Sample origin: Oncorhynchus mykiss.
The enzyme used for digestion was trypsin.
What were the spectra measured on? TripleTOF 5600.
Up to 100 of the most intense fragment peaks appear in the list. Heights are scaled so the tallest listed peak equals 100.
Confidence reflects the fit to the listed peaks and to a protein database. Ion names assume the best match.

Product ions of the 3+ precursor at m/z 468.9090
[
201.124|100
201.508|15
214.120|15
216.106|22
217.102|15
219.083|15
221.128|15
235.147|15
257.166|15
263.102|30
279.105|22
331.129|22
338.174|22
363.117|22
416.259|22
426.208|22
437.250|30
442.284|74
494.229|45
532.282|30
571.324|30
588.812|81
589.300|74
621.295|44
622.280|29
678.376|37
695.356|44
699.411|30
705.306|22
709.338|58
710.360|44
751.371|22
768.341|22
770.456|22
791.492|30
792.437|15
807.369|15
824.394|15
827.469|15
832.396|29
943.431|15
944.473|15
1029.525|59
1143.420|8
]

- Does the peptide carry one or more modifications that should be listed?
  The answer is no.

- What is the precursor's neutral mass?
  Taking the proton mass 1.00728 off the m/z and then multiplying by 3 gives 1403.705 Da.

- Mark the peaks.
  442.284 (y4); 571.324 (y5); 699.411 (y6); 770.456 (y7); 827.469 (y8); 1029.525 (y10); 588.812 (y11²⁺); 201.124 (a2); 331.129 (internal DSGA)

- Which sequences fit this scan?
  DLFDSGAKEPAVR
ID confidence: 0.99
Runners-up: -

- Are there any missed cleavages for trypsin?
  Cleavage was missed after K8, for a total of 1.

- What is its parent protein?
  Protein FAM136A (A0A8C7UPY1), residues 159 to 171 (other genes whose proteins hold it: 1).

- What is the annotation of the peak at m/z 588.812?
  Ion y11²⁺ is the peak at m/z 588.812: the last 11 residues (FDSGAKEPAVR), charge 2+.